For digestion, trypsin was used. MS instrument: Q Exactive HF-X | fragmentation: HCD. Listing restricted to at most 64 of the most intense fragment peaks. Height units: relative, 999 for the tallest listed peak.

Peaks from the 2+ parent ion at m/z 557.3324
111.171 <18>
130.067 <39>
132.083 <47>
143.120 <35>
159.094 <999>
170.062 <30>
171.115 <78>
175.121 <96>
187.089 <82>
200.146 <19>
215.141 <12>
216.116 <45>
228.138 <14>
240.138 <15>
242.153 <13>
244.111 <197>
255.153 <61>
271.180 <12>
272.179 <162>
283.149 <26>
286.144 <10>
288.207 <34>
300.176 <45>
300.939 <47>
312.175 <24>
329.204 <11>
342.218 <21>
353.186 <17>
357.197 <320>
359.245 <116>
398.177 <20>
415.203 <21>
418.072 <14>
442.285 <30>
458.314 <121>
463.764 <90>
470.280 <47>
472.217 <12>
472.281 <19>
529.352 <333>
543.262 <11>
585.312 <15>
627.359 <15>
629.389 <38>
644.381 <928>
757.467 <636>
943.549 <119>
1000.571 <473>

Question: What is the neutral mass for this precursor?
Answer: Using (m/z − 1.00728) × 2, the mass is 1112.650 Da.

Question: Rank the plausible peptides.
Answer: IGWLDAVALR (prob. 0.99)

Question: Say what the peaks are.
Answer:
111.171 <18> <?>
130.067 <39> <?>
132.083 <47> <?>
143.120 <35> <a2>
159.094 <999> <Imm-W>
170.062 <30> <?>
171.115 <78> <b2>
175.121 <96> <y1>
187.089 <82> <?>
200.146 <19> <?>
215.141 <12> <?>
216.116 <45> <int(GW-CO)>
228.138 <14> <?>
240.138 <15> <?>
242.153 <13> <int(AVA)>
244.111 <197> <int(GW)>
255.153 <61> <?>
271.180 <12> <y2-NH3>
272.179 <162> <int(WL-CO)>
283.149 <26> <?>
286.144 <10> <int(DAV)>
288.207 <34> <y2>
300.176 <45> <int(WL)>
300.939 <47> <?>
312.175 <24> <?>
329.204 <11> <a3>
342.218 <21> <y3-NH3>
353.186 <17> <?>
357.197 <320> <b3>
359.245 <116> <y3>
398.177 <20> <?>
415.203 <21> <int(WLD)>
418.072 <14> <?>
442.285 <30> <a4>
458.314 <121> <y4>
463.764 <90> <y8-NH3++>
470.280 <47> <b4>
472.217 <12> <?>
472.281 <19> <y8++>
529.352 <333> <y5>
543.262 <11> <?>
585.312 <15> <b5>
627.359 <15> <y6-NH3>
629.389 <38> <?>
644.381 <928> <y6>
757.467 <636> <y7>
943.549 <119> <y8>
1000.571 <473> <y9>

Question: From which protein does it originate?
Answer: Adenylosuccinate synthetase (purA, A0AB35FY67, Leuconostoc gelidum), residues 305 to 314 (shared; other genes: 1).

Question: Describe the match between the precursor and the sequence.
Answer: With a calculated m/z of 557.3244, the error comes to +14.4 ppm.

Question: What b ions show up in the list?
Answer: b2, b3, b4 and b5.